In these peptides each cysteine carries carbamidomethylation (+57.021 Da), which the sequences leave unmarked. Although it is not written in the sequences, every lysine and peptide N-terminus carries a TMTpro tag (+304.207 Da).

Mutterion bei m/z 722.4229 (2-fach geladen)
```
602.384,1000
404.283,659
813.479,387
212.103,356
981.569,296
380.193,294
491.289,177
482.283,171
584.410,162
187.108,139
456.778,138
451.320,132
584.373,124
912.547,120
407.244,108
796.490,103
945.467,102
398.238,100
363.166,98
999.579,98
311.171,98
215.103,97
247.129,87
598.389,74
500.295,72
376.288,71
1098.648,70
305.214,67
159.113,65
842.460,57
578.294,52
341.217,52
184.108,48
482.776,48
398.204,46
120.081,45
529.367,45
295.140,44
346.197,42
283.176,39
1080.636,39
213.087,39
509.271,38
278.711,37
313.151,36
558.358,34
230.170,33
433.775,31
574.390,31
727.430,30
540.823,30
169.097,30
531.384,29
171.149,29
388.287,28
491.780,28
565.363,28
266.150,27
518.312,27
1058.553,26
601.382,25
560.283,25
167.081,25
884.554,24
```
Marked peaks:
* 247.129 = y2+ +DL
* 346.197 = y3+ +V
* 842.460 = y8+
* 404.283 = b1+ +V
* 602.384 = b3+ +PT
* 813.479 = b5+ +PN
* 912.547 = b6+ +V
* 999.579 = b7+ +S
* 1098.648 = b8+ +V
* 584.373 = b3-H2O+
* 981.569 = b7-H2O+
* 1080.636 = b8-H2O+
* 376.288 = a1+
* 574.390 = a3+
* 884.554 = a6+
* 159.113 = internal VS-CO
* 169.097 = internal VS-H2O
* 184.108 = internal PN-CO
* 187.108 = internal VS
* 212.103 = internal PN
* 215.103 = internal VD
* 295.140 = internal TPN-H2O
* 311.171 = internal PNV
* 313.151 = internal TPN
* 398.204 = internal PNVS
* 509.271 = internal PTPNV
* 305.214 = intact tag
Peptide matches:
#1 VPTPNVSVVDL [very strong, 99%]
Molecular formula: C59[13C]7H111N13[15N]2O20; Error: +0.5 ppm; Explained intensity: 62%; Termini: one end was not made by the enzyme

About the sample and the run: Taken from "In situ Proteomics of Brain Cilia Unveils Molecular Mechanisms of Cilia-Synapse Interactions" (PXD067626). The biological material was derived from Mus musculus. Sample details: extract: streptavidin-enriched biotinylated proteins; fraction: fraction 5. Digest: trypsin. Fragmentation method: HCD.